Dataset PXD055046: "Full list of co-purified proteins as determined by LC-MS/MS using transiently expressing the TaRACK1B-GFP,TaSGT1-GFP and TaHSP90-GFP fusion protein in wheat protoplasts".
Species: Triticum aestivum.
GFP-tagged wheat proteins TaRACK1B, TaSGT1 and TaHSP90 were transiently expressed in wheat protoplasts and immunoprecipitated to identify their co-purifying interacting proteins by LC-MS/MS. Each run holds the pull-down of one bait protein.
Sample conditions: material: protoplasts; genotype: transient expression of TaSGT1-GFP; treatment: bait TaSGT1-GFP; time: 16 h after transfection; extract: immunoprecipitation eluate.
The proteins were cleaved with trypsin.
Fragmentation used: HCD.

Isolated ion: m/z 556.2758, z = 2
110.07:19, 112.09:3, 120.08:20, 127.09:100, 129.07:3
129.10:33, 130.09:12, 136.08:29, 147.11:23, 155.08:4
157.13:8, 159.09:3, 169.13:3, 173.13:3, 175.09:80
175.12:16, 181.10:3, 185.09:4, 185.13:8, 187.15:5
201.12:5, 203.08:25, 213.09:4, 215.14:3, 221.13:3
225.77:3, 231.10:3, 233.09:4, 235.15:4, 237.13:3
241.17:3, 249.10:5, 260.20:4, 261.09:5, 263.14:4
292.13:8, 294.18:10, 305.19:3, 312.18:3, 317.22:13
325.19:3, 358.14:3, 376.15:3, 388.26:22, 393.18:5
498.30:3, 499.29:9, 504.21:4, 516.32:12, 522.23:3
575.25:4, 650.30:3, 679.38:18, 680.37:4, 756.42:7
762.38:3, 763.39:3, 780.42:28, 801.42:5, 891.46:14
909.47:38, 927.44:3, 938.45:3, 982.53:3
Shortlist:
1. AMETYQAGLK (prob. 99%)
Mass error: -0.8 ppm
Cleavages seen: 8 of 9
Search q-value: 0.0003
Measured neutral mass: 1110.537 Da
Residues whose order the peaks leave open: A1-M2
Fragment ions: 129.07 = internal AG, 129.10 = y1-H2O, 130.09 = y1-NH3, 136.08 = Y immonium, 147.11 = y1, 175.09 = a2, 203.08 = b2, 213.09 = internal ET-H2O, 231.10 = internal ET, 233.09 = internal ME-CO, 260.20 = y2, 261.09 = internal ME, 292.13 = internal YQ, 317.22 = y3, 388.26 = y4, 393.18 = internal TYQ, 499.29 = y5-NH3, 516.32 = y5, 679.38 = y6, 780.42 = y7, 891.46 = y8-H2O, 909.47 = y8